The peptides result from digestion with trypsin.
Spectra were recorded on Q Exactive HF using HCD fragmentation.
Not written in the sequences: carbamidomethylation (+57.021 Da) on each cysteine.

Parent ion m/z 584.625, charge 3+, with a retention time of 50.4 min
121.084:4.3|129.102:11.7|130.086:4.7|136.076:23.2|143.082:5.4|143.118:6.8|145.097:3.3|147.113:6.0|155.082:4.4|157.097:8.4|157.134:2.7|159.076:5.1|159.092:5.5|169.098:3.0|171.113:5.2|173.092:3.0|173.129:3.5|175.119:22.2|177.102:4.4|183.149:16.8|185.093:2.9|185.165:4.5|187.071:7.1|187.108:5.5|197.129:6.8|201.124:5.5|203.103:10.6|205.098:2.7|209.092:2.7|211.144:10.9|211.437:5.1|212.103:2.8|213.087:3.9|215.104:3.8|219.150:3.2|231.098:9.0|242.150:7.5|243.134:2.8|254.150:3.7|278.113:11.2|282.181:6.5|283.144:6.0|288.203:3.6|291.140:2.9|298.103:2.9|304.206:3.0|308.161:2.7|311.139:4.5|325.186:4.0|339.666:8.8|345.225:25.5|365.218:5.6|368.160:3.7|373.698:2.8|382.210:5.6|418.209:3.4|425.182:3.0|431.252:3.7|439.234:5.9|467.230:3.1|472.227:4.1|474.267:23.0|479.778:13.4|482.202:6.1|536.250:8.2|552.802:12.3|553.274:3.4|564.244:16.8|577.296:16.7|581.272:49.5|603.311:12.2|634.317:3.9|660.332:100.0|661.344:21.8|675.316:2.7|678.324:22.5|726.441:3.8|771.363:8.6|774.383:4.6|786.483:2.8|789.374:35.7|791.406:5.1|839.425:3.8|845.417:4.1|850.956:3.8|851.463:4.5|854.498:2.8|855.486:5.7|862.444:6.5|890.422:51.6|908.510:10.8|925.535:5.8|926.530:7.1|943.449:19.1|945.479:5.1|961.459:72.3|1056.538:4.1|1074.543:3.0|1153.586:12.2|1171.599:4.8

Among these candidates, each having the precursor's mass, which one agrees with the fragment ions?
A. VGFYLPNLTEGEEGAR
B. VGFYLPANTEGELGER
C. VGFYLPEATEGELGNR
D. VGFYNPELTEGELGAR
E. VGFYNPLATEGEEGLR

E, namely VGFYNPLATEGEEGLR. Per candidate, the matched b and y ions number 5 for A, 9 for B, 4 for C, 7 for D and 17 for E.

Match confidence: almost certain
Fragment ions: a2 at 129.102 | immonium Y at 136.076 | int. GL-28 at 143.118 | int. AT-28 at 145.097 | int. AT-18 at 155.082 | b2 at 157.097 | int. EG-28 at 159.076 | int. GL at 171.113 | int. AT at 173.092 | y1 at 175.119 | int. GF-28 at 177.102 | int. PL-28 at 183.149 | int. EG at 187.071 | int. TE-28 at 203.103 | int. GF at 205.098 | int. PL at 211.144 | int. NP at 212.103 | int. TE-18 at 213.087 | int. TE at 231.098 | int. YN at 278.113 | int. PLA at 282.181 | int. FY-28 at 283.144 | y2 at 288.203 | int. FY at 311.139 | int. NPL at 325.186 | y3 at 345.225 | int. GFY at 368.160 | int. FYN at 425.182 | a4 at 439.234 | b4 at 467.230 | y9-18^2 at 472.227 | y4 at 474.267 | int. GFYN at 482.202 | a5 at 553.274 | b5-17 at 564.244 | y11-18^2 at 577.296 | b5 at 581.272 | y5 at 603.311 | y12-18^2 at 634.317 | y6 at 660.332 | b6 at 678.324 | y7-18 at 771.363 | b7-17 at 774.383 | y7 at 789.374 | b7 at 791.406 | b8-17 at 845.417 | b8 at 862.444 | y8 at 890.422 | y9-18 at 943.449 | b9-18 at 945.479 | y9 at 961.459 | y10-18 at 1056.538 | y10 at 1074.543 | y11-18 at 1153.586 | y11 at 1171.599